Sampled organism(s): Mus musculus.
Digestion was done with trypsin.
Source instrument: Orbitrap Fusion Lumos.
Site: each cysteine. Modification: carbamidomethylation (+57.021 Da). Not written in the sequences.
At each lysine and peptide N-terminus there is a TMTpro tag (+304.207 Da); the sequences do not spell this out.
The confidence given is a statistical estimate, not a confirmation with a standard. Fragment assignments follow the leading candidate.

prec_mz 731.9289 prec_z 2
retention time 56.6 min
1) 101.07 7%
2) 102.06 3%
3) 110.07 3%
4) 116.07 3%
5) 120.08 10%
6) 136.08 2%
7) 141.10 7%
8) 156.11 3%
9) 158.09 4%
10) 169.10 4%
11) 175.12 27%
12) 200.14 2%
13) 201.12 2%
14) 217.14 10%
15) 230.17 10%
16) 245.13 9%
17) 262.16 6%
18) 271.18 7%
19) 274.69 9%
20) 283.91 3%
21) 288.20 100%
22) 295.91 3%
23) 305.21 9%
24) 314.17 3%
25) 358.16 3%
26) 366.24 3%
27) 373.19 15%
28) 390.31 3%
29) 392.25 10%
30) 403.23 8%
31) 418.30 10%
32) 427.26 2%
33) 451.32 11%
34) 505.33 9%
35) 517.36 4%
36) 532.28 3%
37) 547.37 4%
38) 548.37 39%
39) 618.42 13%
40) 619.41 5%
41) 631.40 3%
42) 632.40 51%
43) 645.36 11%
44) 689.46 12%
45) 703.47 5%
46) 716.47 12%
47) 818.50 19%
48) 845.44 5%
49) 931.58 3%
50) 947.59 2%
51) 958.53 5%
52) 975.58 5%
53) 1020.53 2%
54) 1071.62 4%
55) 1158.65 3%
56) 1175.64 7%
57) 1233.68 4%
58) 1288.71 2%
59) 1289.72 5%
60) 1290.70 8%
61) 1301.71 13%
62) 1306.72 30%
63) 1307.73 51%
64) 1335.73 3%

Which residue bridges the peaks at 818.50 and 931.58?
The interval measures 113.08 and matches leucine or isoleucine (L/I), residue mass 113.08.

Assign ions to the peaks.
y1 +R = 175.12; y2 +L = 288.20; y3 +D = 403.23; y4 +E = 532.28; y5 +I = 645.36; y7 +AE = 845.44; y8 +L = 958.53; y9 +L = 1071.62; b1 +S = 392.25; b2 +L = 505.33; b3 +L = 618.42; b4 +A = 689.46; b5 +E = 818.50; b6 +I = 931.58; b8 +ED = 1175.64; y1-NH3 = 158.09; y2-NH3 = 271.18; y5-H2O++ = 314.17; int IED = 358.16; int LLAE = 427.26; Imm-E = 102.06; cleaved tag = 305.21

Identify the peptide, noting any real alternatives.
#1 SLLAEIEDLR | 99%
Probable co-eluting peptide: LVDVPFQVEFPAPK (3+, m/z 732.10): y1 = 451.32; y2 = 548.37; y3 = 619.41; b3 = 632.40; y4 = 716.47; b6 = 975.58